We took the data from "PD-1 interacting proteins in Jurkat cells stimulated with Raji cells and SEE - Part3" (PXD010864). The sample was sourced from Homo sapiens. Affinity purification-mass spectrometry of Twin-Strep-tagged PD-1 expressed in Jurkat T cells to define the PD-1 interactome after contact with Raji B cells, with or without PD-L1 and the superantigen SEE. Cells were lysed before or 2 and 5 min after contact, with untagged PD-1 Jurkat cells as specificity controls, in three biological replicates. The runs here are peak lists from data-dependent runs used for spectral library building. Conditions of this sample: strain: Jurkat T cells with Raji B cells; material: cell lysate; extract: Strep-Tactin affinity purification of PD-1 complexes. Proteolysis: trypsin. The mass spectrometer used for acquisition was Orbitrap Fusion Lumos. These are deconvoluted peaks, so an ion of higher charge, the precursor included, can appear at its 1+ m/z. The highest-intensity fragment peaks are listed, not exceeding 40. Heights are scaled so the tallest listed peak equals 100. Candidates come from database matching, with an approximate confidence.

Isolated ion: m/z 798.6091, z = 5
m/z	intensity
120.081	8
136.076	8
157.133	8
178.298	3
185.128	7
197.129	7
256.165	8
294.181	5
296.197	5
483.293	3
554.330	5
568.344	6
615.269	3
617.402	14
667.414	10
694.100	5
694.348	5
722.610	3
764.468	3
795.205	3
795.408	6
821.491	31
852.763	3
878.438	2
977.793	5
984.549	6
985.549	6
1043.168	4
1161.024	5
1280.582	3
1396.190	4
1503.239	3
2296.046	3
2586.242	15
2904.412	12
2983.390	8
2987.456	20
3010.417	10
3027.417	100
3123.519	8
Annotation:
294.181: y2 +FK
617.402: y5 +PII
821.491: y7 +GF
984.549: y8 +Y
3027.417: y27
185.128: b2 +AI
256.165: b3 +A
568.344: b7
667.414: b8 +V
764.468: b9 +P
852.763: b26³⁺
2904.412: b29 +FSN
1503.239: b30²⁺ +T
2987.456: b30-H2O
157.133: a2
795.205: parent-NH3⁵⁺
197.129: int(VP)
296.197: int(VPV)
120.081: F immonium
136.076: Y immonium
795.408: parent-NH3⁵⁺+i
985.549: y8+i
Call: AIAIAAGVPVVPGTDAPITSLHEAHEFSNTYGFPIIFK, carrying a calcium ion in place of two protons (+37.947 Da) at an undetermined site
Assignment confidence: 0.40
Observed mass: 3988.009 Da